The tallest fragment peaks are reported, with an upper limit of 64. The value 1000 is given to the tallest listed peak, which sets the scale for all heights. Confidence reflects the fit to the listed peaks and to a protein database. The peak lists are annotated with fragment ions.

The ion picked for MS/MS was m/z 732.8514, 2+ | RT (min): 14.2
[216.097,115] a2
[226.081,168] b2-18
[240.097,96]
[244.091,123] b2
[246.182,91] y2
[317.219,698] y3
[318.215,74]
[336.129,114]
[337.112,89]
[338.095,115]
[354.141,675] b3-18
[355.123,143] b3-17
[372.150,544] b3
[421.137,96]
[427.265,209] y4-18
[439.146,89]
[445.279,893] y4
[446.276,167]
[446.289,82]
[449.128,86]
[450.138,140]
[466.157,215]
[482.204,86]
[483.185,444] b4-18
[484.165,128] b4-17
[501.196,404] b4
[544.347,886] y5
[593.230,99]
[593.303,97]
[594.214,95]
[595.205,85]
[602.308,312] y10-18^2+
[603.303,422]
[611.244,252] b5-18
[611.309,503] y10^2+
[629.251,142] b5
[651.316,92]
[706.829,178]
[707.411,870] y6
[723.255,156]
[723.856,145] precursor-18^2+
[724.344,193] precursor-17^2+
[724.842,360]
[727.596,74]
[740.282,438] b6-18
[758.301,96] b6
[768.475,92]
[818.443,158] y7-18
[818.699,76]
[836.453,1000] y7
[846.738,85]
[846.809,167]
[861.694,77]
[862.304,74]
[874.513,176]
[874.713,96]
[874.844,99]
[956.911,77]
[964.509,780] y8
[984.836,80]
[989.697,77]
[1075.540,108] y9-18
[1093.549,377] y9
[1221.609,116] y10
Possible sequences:
1. ENQEQEYVQAVK (99%)
Modifications: none
Precursor error: -0.7 ppm
Cleavages seen: 9 of 11
Order taken from the database: E1-N2, V11-K12

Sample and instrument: Derived from Mus musculus. No protease digestion was performed before the peptides were measured. For these measurements the instrument was timsTOF HT.